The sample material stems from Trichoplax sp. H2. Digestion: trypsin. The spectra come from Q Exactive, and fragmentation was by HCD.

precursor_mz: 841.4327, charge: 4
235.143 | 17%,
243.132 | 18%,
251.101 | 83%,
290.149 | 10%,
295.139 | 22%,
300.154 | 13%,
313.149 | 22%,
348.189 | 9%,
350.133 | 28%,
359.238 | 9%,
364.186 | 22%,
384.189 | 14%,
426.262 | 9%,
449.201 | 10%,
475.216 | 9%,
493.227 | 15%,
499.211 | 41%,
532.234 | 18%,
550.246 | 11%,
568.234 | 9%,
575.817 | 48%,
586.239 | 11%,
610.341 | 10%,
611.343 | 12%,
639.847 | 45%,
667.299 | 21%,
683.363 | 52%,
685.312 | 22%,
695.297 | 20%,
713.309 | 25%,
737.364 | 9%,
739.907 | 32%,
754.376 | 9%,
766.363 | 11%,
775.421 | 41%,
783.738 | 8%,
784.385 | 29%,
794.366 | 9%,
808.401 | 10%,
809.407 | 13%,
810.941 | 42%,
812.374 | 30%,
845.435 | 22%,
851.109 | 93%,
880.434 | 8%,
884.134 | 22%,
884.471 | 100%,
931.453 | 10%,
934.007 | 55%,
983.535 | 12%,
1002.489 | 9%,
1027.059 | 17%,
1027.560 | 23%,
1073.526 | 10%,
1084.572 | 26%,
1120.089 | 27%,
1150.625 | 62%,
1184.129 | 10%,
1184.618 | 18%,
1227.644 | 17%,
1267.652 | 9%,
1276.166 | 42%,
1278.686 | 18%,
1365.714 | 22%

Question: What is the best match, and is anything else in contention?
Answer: SYIEGYVPSQADSVVFAALSGAPSDKLNHALR [99%]

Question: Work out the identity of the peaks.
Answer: int IE = 243.132, b2 = 251.101, int FAA = 290.149, int PSQ-H2O = 295.139, int IEG = 300.154, int PSQ = 313.149, int EGY = 350.133, y3 = 359.238, b3 = 364.186, int PSQA = 384.189, y7²⁺ = 426.262, int EGYV = 449.201, b4-H2O = 475.216, b4 = 493.227, int PSQAD = 499.211, b5-H2O = 532.234, b5 = 550.246, y10²⁺ = 575.817, y5 = 610.341, y12²⁺ = 639.847, y13²⁺ = 683.363, a6 = 685.312, b6-H2O = 695.297, b6 = 713.309, y14²⁺ = 739.907, y15²⁺ = 775.421, a7 = 784.385, b7-H2O = 794.366, y16²⁺ = 810.941, b7 = 812.374, y25³⁺ = 851.109, y26³⁺ = 884.134, y17²⁺ = 884.471, y18²⁺ = 934.007, y19²⁺ = 983.535, y20²⁺ = 1027.059, y20²⁺ iso1 = 1027.560, y21²⁺ = 1084.572, y22²⁺ = 1120.089, y10 = 1150.625, y23²⁺ = 1184.129, y24²⁺ = 1227.644, y25-NH3²⁺ = 1267.652, y25²⁺ = 1276.166, y12 = 1278.686, y13 = 1365.714

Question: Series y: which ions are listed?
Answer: y3, y5, y7, y10, y12, y13, y14, y15, y16, y17, y18, y19, y20, y21, y22, y23, y24, y25 and y26.